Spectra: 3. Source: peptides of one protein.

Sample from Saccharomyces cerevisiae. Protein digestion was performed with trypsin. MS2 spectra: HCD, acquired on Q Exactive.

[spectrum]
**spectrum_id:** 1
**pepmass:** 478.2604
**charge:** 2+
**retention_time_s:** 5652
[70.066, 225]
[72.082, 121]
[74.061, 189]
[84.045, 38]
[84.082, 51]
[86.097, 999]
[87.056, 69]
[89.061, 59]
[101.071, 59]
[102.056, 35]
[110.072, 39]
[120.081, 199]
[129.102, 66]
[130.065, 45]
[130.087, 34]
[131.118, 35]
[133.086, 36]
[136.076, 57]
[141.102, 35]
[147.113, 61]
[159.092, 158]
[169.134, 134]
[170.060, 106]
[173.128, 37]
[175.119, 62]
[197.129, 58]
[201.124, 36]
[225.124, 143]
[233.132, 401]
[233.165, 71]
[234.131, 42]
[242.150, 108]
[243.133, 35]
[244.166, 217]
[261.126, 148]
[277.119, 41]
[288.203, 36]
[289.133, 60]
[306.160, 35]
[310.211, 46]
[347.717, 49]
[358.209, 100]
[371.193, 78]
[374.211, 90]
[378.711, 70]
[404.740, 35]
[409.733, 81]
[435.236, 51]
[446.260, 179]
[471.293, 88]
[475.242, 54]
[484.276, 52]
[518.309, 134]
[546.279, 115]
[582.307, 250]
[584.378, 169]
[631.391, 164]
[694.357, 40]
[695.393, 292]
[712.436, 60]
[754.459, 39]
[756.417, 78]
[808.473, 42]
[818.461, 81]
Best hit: M(+15.99)LLFM(+15.99)IR - almost certain
Labelled peaks: 86.10 = immonium L/I; 120.08 = immonium F; 175.12 = y1; 197.13 = b2-CH4SO; 233.13 = a2; 261.13 = b2; 288.20 = y2; 310.21 = b3-CH4SO; 374.21 = b3; 404.74 = y6++; 435.24 = y3; 446.26 = precursor-CH4SO++; 518.31 = y4-CH4SO; 582.31 = y4; 631.39 = y5-CH4SO; 695.39 = y5; 808.47 = y6

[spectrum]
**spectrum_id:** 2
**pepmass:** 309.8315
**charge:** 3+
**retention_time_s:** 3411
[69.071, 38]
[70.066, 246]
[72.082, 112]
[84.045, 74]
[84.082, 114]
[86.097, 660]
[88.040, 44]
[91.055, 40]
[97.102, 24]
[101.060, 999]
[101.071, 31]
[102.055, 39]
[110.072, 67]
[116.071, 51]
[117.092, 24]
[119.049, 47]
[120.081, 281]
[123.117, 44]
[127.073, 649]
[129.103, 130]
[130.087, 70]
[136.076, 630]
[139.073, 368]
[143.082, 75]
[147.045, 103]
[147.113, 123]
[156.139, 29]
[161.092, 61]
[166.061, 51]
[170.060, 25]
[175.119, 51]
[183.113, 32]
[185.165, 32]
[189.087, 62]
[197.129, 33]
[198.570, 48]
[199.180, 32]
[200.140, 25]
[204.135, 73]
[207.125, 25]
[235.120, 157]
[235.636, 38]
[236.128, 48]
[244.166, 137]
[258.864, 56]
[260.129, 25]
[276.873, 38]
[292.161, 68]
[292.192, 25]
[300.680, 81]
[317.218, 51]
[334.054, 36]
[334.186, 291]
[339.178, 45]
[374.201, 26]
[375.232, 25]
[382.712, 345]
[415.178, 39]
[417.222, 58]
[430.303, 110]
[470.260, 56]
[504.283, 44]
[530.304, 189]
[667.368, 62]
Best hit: YPHLQNR - almost certain
Labelled peaks: 70.07 = immonium P; 84.05 = immonium Q-NH3; 86.10 = immonium L/I; 101.07 = immonium Q; 110.07 = immonium H; 136.08 = immonium Y; 175.12 = y1; 334.19 = y5++; 374.20 = y6-NH3++; 382.71 = y6++; 417.22 = y3; 530.30 = y4; 667.37 = y5

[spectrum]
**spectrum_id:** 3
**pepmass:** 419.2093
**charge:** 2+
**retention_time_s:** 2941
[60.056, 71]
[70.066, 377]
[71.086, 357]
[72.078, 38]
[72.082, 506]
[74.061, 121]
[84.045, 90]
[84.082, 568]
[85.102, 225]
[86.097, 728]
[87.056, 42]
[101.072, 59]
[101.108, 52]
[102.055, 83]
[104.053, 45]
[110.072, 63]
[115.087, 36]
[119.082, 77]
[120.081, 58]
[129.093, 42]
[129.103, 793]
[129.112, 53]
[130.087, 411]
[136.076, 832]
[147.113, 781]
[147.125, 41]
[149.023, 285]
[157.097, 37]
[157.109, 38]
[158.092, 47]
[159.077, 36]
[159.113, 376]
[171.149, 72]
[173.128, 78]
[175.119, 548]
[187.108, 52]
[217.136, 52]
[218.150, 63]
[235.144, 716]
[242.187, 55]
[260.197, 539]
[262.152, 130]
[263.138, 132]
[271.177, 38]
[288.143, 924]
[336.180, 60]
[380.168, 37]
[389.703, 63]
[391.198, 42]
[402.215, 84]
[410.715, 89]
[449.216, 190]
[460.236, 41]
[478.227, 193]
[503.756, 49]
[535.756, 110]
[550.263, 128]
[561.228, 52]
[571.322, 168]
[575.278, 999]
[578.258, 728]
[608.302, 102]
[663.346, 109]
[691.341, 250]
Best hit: VYPSESR - almost certain
Labelled peaks: 70.07 = immonium P; 72.08 = immonium V; 84.05 = immonium E-H2O; 102.06 = immonium E; 129.11 = immonium R; 136.08 = immonium Y; 157.11 = y1-H2O; 158.09 = y1-NH3; 175.12 = y1; 235.14 = a2; 262.15 = y2; 263.14 = b2; 288.14 = y5++; 391.20 = y3; 478.23 = y4; 575.28 = y5

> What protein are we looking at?
DNA-directed RNA polymerase I subunit RPA135 (RPA135, P22138).

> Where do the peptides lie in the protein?
VYPSESR (121-127), YPHLQNR (317-323), MLLFMIR (373-379).

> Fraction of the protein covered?
In residues: 21 of 1203, or 2%.